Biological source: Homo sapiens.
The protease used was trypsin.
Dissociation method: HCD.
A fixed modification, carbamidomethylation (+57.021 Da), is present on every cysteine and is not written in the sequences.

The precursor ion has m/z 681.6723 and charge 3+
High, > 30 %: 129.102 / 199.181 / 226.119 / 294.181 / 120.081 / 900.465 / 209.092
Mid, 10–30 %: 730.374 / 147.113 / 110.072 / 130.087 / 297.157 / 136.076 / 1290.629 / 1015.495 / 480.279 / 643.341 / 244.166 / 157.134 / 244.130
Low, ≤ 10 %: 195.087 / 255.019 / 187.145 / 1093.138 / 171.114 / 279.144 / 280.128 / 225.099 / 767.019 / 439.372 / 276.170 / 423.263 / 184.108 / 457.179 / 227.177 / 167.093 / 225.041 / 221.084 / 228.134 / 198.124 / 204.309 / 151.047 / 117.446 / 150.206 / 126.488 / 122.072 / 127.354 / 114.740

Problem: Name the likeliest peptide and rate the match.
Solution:
#1 DKALMGHFQDGLSYSVFK	0.99

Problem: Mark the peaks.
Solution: 110.072: Imm-H, 120.081: Imm-F, 129.102: y1-18, 130.087: y1-17, 136.076: Imm-Y, 147.113: y1, 167.093: int. GH-28, 171.114: int. GL, 195.087: int. GH, 226.119: b2-18, 244.130: b2, 276.170: y2-18, 294.181: y2, 297.157: b3-18, 480.279: y4, 643.341: y5, 730.374: y6, 900.465: y8, 1015.495: y9, 1290.629: y11

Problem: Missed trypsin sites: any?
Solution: 1 left uncut: after K2.

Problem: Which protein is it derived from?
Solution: Apoptosis facilitator Bcl-2-like protein 14 (BCL2L14, Q9BZR8), residues 230 to 247.